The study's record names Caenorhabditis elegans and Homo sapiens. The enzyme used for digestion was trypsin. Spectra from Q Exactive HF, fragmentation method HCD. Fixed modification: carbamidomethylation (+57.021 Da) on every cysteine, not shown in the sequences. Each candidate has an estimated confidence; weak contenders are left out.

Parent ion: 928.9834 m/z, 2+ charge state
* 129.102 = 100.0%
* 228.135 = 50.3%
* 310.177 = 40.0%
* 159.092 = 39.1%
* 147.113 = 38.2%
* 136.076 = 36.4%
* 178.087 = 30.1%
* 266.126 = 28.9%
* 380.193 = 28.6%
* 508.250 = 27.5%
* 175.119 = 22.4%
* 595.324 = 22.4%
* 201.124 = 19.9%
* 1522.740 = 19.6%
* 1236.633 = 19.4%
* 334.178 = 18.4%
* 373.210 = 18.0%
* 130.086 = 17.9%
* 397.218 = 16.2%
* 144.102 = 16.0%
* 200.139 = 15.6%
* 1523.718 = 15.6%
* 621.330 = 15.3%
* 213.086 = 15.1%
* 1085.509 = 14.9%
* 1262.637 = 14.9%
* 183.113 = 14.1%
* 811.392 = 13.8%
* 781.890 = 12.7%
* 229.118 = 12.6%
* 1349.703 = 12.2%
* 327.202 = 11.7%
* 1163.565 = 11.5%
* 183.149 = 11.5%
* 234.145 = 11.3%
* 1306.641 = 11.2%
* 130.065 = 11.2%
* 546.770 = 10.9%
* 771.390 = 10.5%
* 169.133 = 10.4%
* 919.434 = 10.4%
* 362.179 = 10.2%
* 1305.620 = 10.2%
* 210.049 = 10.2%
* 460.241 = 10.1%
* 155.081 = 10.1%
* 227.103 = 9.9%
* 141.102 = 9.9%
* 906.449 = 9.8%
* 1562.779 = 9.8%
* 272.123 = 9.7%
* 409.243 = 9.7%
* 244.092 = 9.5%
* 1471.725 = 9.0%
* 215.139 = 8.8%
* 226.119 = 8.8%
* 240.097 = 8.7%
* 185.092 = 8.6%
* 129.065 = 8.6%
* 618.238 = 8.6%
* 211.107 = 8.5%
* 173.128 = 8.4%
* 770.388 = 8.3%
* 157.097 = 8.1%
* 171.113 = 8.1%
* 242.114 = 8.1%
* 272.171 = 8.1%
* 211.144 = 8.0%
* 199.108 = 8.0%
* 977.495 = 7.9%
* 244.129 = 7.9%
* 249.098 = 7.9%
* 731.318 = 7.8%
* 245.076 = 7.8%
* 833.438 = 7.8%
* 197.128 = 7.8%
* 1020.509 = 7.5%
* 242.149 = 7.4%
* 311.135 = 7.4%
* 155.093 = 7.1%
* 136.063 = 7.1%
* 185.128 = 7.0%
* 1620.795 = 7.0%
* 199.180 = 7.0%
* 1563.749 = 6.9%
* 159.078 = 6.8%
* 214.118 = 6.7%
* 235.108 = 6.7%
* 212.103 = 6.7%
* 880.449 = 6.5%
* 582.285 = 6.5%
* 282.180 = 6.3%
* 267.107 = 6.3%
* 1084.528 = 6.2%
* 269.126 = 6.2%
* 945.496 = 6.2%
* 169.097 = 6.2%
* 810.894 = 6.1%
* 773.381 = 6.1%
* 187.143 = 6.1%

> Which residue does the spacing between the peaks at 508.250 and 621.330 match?
The residue mass of leucine or isoleucine (L/I) is 113.084, which matches the gap of 113.080.

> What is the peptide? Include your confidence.
LEHQIGEGIDAVWVYK (0.99)

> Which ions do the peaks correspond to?
129.10 y1-H2O, 310.18 y2, 159.09 imm(W), 147.11 y1, 136.08 imm(Y), 380.19 b3, 508.25 b4, 595.32 y4, 1236.63 y11, 130.09 y1-NH3, 621.33 b5, 1262.64 b12, 1349.70 y12, 1163.57 b11, 546.77 b10²⁺, 362.18 b3-H2O, 409.24 y3, 244.09 int GEG, 215.14 a2, 977.50 b9, 880.45 y7, 582.29 b11²⁺